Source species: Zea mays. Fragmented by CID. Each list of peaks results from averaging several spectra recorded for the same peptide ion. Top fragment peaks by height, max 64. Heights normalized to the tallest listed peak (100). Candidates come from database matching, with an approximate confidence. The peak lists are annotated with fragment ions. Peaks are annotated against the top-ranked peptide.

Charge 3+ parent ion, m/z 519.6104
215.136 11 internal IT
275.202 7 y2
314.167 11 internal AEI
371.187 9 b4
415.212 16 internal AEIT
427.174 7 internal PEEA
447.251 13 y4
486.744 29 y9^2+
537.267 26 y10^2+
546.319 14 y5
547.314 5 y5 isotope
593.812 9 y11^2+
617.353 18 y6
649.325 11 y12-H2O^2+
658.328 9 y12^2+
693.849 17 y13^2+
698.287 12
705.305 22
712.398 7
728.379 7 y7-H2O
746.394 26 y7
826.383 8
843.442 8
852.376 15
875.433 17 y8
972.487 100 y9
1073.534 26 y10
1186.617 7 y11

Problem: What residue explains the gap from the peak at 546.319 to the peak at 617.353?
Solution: The difference is 71.034, which corresponds to alanine (A), residue mass 71.037.

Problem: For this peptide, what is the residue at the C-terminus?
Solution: Lysine, written K.

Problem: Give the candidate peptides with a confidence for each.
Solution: AVAEITPEEAVGDKK (firm)

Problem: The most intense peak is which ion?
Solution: The ion y9 gives the peak at m/z 972.487; it corresponds to the last 9 residues (PEEAVGDKK), charge 1+.

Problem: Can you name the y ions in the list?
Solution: y2, y4, y5, y6, y7, y8, y9, y10, y11, y12 and y13.

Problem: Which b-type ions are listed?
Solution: b4.